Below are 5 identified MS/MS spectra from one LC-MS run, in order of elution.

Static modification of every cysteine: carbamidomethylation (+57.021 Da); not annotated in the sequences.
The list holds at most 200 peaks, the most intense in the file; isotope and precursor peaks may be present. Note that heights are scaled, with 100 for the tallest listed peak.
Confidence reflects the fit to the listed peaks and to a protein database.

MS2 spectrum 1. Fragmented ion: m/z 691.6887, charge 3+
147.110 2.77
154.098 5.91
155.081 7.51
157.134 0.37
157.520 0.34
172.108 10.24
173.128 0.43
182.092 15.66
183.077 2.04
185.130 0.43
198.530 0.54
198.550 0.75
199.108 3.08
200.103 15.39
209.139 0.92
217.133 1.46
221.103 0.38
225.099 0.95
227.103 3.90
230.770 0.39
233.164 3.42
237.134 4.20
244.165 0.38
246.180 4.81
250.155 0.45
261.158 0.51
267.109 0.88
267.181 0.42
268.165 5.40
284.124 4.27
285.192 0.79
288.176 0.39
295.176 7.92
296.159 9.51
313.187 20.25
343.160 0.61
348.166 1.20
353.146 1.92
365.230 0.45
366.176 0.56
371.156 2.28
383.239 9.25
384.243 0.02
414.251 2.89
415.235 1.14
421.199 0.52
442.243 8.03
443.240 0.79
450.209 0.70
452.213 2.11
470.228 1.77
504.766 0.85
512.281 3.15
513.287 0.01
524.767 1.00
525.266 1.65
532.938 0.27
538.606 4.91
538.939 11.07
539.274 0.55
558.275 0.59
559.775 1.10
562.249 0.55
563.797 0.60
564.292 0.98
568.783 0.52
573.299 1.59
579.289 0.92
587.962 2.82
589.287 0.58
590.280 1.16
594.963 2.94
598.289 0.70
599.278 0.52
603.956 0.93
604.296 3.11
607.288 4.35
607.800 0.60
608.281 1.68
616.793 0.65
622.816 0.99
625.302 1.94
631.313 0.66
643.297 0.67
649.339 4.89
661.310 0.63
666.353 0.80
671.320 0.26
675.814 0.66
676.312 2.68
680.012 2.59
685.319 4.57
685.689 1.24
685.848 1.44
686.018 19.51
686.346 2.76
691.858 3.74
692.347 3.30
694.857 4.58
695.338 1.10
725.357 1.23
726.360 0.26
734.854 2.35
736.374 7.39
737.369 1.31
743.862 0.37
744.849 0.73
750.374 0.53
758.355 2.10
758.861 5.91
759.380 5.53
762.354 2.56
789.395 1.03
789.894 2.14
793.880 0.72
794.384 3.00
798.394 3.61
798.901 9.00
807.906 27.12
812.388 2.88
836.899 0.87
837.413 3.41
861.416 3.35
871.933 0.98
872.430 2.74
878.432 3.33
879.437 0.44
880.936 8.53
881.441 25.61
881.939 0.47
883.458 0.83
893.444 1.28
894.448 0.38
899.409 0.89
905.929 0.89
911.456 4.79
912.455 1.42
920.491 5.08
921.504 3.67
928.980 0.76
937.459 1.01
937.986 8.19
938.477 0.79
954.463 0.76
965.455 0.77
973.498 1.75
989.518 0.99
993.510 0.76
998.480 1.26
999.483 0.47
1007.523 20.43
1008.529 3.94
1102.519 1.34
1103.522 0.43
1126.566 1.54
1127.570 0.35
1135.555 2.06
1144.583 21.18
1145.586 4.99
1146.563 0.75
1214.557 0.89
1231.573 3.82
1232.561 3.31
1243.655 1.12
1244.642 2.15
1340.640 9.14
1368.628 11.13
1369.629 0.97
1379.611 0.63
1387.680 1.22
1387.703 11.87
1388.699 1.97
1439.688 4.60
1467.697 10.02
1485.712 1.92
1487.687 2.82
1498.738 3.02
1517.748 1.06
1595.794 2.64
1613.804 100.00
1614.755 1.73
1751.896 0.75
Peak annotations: 147.11 (y1); 246.18 (y2); 383.24 (y3); 512.28 (y4); 649.34 (y5); 736.37 (y6); 920.49 (y8); 1007.52 (y9); 1144.58 (y10); 1243.66 (y11); 1387.70 (y13); 1613.80 (y15); 880.94 (y16++); 200.10 (b2); 313.19 (b3); 365.23 (y3-H2O); 789.40 (y7-H2O); 989.52 (y9-H2O); 1126.57 (y10-H2O); 685.85 (y13-NH3++); 1498.74 (y14-H2O); 1595.79 (y15-H2O); 798.39 (y15-H2O++); 871.93 (y16-H2O++); 872.43 (y16-NH3++); 182.09 (b2-H2O); 183.08 (b2-NH3); 295.18 (b3-H2O); 296.16 (b3-NH3); 442.24 (b4-H2O); 725.36 (b7-H2O); 812.39 (b8-H2O); 911.46 (b9-H2O); 524.77 (b10-H2O++); 1135.56 (b11-H2O); 836.90 (b16-H2O++); 905.93 (b17-NH3++); 172.11 (a2); 285.19 (a3); 685.69 (prec-H2O+++); 199.11 (int. PE-CO); 209.14 (int. VH-CO); 225.10 (int. HS); 227.10 (int. PE); 233.16 (int. IF-CO); 237.13 (int. VH); 261.16 (int. IF); 267.11 (int. HE); 284.12 (int. PEG); 348.17 (int. EHV-H2O); 366.18 (int. EHV); 371.16 (int. PEGS); 384.24 (y3 13C); 513.29 (y4 13C); 726.36 (b7-H2O 13C); 912.46 (b9-H2O 13C); 1008.53 (y9 13C); 1127.57 (y10-H2O 13C); 1145.59 (y10 13C); 1388.70 (y13 13C)
Plausible peptides:
- QAIFPEGSVHSLASHEHVK	99%
Precursor error: +0.2 ppm | Protein: Protein-serine/threonine kinase (SMACR_01802, A0A8S9A082)

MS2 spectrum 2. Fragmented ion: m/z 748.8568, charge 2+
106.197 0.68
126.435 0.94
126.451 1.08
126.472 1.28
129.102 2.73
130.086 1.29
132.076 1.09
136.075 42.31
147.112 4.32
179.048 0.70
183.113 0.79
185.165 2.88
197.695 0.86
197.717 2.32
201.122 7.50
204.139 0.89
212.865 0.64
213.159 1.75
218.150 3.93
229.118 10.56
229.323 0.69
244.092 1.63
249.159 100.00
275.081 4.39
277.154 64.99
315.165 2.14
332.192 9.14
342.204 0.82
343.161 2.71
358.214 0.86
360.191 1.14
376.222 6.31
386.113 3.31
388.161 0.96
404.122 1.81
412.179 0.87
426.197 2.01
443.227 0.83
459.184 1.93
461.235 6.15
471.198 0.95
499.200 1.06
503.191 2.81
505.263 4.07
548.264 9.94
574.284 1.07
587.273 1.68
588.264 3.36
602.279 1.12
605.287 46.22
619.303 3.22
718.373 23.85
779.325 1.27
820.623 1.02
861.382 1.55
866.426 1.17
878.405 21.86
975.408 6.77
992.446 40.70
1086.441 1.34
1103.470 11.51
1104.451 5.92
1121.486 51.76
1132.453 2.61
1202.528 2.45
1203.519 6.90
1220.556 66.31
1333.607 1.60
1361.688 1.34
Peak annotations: 147.11 (y1); 218.15 (y2); 332.19 (y3); 461.24 (y4); 548.26 (y5); 605.29 (y6); 718.37 (y7); 878.41 (y8); 992.45 (y9); 1121.49 (y10); 1220.56 (y11); 277.15 (b2); 376.22 (b3); 505.26 (b4); 619.30 (b5); 129.10 (y1-H2O); 130.09 (y1-NH3); 201.12 (y2-NH3); 315.17 (y3-NH3); 443.23 (y4-H2O); 587.27 (y6-H2O); 588.26 (y6-NH3); 861.38 (y8-NH3); 975.41 (y9-NH3); 1103.47 (y10-H2O); 1104.45 (y10-NH3); 1203.52 (y11-NH3); 358.21 (b3-H2O); 602.28 (b5-NH3); 249.16 (a2); 185.17 (int. IV-CO); 213.16 (int. IV); 229.12 (int. VE); 244.09 (int. EN); 275.08 (int. NC); 342.20 (int. IVE); 343.16 (int. VEN); 386.11 (int. ENC-H2O); 388.16 (int. NCL); 404.12 (int. ENC); 503.19 (int. VENC); 136.08 (imm(Y))
Plausible peptides:
- YIVENCLGSENAK	99%
Precursor error: +0.9 ppm | Protein: GPI anchored serine-threonine rich protein (SMACR_06295, A0A8S8ZWL4)

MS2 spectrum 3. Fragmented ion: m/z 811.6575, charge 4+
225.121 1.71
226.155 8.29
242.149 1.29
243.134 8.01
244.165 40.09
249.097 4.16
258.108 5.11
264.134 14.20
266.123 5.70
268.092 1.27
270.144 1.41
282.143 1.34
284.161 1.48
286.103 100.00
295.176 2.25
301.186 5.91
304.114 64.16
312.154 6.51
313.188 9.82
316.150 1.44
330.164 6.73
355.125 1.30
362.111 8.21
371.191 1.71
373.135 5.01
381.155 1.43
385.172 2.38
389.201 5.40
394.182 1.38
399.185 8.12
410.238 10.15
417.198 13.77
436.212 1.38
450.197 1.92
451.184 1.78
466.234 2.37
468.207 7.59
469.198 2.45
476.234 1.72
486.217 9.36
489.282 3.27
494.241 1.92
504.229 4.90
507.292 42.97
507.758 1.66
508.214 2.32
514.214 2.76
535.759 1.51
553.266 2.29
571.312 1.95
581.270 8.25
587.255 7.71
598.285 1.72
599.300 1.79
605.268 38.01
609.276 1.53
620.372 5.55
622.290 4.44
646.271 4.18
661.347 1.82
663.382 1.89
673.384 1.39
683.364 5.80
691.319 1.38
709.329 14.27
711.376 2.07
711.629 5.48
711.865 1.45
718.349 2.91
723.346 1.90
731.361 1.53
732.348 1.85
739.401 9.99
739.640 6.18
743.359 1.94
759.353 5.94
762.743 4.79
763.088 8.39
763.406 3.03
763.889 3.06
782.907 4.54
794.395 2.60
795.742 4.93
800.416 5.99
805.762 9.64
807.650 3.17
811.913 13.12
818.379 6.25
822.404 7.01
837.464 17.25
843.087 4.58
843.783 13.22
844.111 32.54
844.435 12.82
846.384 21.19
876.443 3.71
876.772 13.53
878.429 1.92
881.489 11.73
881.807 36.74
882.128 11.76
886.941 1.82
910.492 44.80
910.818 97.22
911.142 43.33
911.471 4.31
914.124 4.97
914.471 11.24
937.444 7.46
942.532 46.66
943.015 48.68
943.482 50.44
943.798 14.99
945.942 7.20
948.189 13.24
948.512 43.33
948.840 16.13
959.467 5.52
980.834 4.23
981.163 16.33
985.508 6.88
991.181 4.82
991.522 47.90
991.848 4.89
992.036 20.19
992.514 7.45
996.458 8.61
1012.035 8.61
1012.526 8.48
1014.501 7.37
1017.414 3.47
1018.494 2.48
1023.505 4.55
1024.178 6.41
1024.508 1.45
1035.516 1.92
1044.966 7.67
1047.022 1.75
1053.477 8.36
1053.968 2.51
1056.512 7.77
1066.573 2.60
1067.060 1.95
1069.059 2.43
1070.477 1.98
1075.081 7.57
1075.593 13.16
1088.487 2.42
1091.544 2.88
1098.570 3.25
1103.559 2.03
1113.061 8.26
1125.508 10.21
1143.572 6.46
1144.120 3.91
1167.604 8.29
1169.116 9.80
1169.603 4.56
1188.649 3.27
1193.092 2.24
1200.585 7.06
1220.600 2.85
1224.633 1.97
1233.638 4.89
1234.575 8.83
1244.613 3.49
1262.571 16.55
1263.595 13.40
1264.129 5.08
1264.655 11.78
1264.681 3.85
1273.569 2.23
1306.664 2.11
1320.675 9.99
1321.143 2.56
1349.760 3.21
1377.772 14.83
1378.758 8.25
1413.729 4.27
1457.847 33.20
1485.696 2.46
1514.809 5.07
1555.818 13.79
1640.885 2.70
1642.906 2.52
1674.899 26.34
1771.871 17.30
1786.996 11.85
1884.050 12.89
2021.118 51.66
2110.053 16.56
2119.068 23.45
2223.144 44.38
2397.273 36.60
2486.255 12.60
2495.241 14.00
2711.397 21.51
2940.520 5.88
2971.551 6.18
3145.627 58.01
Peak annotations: 244.17 (y2); 508.21 (y4); 605.27 (y5); 718.35 (y6); 1555.82 (y13); 1771.87 (y15); 991.52 (y17++); 661.35 (y17+++); 2119.07 (y18); 876.44 (y22+++); 914.12 (y23+++); 2940.52 (y25); 980.83 (y25+++); 304.11 (b3); 417.20 (b4); 504.23 (b5); 732.35 (b7); 1125.51 (b10); 1262.57 (b11); 226.16 (y2-H2O); 313.19 (y3-H3PO4); 410.24 (y4-H3PO4); 507.29 (y5-H3PO4); 587.26 (y5-H2O); 620.37 (y6-H3PO4); 535.76 (y9-H2O++); 1188.65 (y11-H3PO4); 1457.85 (y13-H3PO4); 837.46 (y15-H3PO4++); 1787.00 (y16-H3PO4); 1884.05 (y17-H3PO4); 942.53 (y17-H3PO4++); 2021.12 (y18-H3PO4); 1075.08 (y19-H3PO4++); 2495.24 (y21-NH3); 2971.55 (y26-H3PO4); 286.10 (b3-H2O); 399.19 (b4-H2O); 486.22 (b5-H2O); 599.30 (b6-H2O); 389.20 (a4); 476.23 (a5); 1234.58 (a11); 312.15 (int. SEL-H2O); 316.15 (int. SLD); 330.16 (int. SEL); 362.11 (int. PPS(+79.97)); 371.19 (int. EIQ); 394.18 (int. QHQ)
Plausible peptides:
- SSELSLDQHQHPISEIRPTEIQLPPS(+79.97)PK	98%
Precursor error: +1.1 ppm | Protein: WW domain-containing protein (SMACR_12886, A0A8S8ZYV8)

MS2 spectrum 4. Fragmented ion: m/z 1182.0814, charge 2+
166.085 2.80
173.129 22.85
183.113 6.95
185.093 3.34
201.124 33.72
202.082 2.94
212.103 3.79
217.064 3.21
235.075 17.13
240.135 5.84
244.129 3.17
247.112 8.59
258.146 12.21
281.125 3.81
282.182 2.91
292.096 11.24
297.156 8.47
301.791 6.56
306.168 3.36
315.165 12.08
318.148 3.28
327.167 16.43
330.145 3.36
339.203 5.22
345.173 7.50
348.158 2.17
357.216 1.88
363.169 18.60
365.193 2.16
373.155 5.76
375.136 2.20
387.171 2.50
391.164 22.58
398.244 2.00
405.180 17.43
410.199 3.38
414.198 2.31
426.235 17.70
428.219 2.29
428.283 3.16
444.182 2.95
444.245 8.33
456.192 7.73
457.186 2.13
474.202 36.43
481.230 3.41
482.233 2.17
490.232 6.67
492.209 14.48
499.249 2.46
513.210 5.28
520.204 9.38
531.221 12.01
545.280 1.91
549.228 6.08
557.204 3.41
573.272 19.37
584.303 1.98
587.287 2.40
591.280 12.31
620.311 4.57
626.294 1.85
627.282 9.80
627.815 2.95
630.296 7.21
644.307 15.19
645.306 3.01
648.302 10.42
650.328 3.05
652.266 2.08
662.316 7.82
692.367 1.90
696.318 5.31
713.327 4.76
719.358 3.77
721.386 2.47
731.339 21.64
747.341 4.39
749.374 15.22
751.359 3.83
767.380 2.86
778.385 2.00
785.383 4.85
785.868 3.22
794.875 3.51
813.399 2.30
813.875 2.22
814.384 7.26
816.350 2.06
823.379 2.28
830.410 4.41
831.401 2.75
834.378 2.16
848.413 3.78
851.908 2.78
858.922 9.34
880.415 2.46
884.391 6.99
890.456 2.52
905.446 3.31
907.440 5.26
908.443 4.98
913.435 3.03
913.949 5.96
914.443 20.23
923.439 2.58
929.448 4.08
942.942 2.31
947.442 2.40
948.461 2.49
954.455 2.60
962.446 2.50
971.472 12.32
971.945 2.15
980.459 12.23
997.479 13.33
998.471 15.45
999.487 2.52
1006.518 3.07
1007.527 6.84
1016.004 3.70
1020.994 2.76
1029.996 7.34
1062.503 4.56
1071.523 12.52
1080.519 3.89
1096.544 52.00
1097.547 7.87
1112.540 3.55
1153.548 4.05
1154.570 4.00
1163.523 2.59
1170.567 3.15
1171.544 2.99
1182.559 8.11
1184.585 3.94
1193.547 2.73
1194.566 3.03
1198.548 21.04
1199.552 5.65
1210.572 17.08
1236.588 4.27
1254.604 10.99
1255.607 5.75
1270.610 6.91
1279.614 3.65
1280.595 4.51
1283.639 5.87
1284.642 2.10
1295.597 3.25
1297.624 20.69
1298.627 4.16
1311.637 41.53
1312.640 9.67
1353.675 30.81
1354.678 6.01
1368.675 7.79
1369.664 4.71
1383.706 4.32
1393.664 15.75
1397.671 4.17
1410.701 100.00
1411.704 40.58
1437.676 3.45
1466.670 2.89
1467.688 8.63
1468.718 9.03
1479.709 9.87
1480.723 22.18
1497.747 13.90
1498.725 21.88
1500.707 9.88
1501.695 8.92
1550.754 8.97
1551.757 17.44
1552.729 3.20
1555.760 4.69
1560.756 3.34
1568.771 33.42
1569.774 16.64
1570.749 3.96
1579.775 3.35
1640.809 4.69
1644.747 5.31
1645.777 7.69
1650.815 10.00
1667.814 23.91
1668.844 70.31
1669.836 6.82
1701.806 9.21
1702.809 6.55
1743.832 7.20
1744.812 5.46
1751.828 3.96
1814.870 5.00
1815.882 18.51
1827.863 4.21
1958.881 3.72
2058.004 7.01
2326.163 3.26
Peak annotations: 306.17 (y3); 696.32 (y7); 201.12 (b2); 315.17 (b3); 499.25 (b5); 662.32 (b6); 834.38 (b8); 947.44 (b9); 1198.55 (b11); 1311.64 (b12); 1410.70 (b13); 1497.75 (b14); 749.37 (b14++); 1568.77 (b15); 1667.81 (b16); 1814.87 (b17); 2058.00 (b20); 444.25 (y5-H2O); 848.41 (y9-H2O); 1016.00 (y20-H2O++); 183.11 (b2-H2O); 297.16 (b3-H2O); 644.31 (b6-H2O); 816.35 (b8-H2O); 929.45 (b9-H2O); 1393.66 (b13-NH3); 1479.71 (b14-H2O); 1480.72 (b14-NH3); 1550.75 (b15-H2O); 1551.76 (b15-NH3); 1650.82 (b16-NH3); 942.94 (b18-NH3++); 971.47 (b19-NH3++); 1020.99 (b20-NH3++); 1071.52 (b21-NH3++); 173.13 (a2); 1283.64 (a12); 240.14 (int. VSA-H2O); 244.13 (int. SGV); 258.15 (int. VSA); 292.10 (int. M(+15.99)SG); 318.15 (int. AVM(+15.99)); 330.15 (int. PSY-H2O); 348.16 (int. PSY); 357.22 (int. VSAV); 365.19 (int. LNH); 391.16 (int. VM(+15.99)SG); 405.18 (int. PSYG); 520.20 (int. PSYGD); 645.31 (b6-H2O 13C); 1199.55 (b11 13C); 1284.64 (a12 13C); 1312.64 (b12 13C); 1411.70 (b13 13C); 1569.77 (b15 13C)
Plausible peptides:
- LSNPSYGDLNHLVSAVM(+15.99)SGVTVS	99%
Precursor error: +0.3 ppm

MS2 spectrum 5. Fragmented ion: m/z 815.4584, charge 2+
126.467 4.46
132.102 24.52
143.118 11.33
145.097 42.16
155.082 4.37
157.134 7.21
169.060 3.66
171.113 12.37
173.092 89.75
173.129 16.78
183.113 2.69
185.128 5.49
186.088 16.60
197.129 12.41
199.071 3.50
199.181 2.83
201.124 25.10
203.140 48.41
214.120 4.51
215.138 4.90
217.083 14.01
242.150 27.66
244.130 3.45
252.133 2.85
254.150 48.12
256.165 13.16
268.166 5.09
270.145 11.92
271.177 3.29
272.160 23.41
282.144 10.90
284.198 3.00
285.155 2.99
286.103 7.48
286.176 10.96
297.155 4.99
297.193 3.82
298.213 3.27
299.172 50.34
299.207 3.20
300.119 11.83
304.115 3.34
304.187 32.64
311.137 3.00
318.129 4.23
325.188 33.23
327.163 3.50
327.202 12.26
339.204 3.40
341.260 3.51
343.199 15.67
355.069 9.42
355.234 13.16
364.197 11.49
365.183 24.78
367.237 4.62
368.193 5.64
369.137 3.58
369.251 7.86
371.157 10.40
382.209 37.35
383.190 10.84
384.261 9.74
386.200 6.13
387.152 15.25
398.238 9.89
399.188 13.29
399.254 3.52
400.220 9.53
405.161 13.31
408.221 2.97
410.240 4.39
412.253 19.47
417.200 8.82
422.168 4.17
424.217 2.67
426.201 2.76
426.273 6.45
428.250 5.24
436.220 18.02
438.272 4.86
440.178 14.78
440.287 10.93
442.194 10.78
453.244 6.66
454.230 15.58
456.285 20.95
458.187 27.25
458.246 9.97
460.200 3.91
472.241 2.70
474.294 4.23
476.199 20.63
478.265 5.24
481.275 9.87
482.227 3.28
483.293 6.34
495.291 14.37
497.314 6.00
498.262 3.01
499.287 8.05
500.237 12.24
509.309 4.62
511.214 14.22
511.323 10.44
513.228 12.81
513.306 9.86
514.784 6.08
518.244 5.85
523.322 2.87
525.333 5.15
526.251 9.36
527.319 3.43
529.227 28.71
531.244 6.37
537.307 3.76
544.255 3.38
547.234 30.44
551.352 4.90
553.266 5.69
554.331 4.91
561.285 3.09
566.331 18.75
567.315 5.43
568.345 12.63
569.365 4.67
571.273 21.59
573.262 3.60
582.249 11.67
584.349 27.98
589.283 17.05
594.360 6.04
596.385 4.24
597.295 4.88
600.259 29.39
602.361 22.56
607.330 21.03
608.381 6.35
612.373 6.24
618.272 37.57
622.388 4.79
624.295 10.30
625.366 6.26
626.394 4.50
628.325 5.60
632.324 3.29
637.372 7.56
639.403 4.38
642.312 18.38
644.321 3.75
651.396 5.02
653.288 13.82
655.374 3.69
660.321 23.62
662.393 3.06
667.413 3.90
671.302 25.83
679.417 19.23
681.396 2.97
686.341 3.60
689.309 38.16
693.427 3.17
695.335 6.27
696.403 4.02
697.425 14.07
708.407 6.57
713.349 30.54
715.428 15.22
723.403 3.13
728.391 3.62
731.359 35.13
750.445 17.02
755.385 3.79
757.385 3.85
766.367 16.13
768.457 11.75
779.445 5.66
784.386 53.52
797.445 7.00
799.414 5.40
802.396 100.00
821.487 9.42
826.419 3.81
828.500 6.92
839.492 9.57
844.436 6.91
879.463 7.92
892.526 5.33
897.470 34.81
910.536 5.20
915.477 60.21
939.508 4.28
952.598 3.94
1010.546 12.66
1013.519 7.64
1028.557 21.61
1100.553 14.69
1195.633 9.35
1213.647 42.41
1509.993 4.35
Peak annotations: 132.10 (y1); 203.14 (y2); 304.19 (y3); 474.29 (y5); 201.12 (b2); 417.20 (b4); 518.24 (b5); 589.28 (b6); 660.32 (b7); 731.36 (b8); 802.40 (b9); 915.48 (b10); 1028.56 (b11); 1213.65 (b13); 185.13 (y2-H2O); 286.18 (y3-H2O); 456.29 (y5-H2O); 697.43 (y7-H2O); 183.11 (b2-H2O); 270.15 (b3-H2O); 399.19 (b4-H2O); 500.24 (b5-H2O); 571.27 (b6-H2O); 642.31 (b7-H2O); 713.35 (b8-H2O); 784.39 (b9-H2O); 897.47 (b10-H2O); 1010.55 (b11-H2O); 1195.63 (b13-H2O); 173.13 (a2); 561.29 (a6); 632.32 (a7); 214.12 (int. AAA); 244.13 (int. TAA); 254.15 (int. GLT-H2O); 256.17 (int. AAL); 272.16 (int. GLT); 285.16 (int. AAAA); 286.10 (int. SSE-H2O); 298.21 (int. ALL); 299.17 (int. LQG); 300.12 (int. SET-H2O); 304.12 (int. SSE); 318.13 (int. SET); 327.20 (int. AAAL); 343.20 (int. GLTA); 355.23 (int. LLQ); 369.25 (int. AALL); 400.22 (int. QGLT); 405.16 (int. SSET); 412.25 (int. LLQG); 426.27 (int. ALLQ)
Plausible peptides:
- ISSETAAAALLQGLTAL	99%
Precursor error: +2.3 ppm | Protein: Probable quinone oxidoreductase (SMACR_01165, A0A8S8ZBI7)

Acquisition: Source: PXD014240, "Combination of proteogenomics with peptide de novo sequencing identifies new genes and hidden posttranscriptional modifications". Species of origin: Sordaria macrospora. The proteins had been digested by trypsin.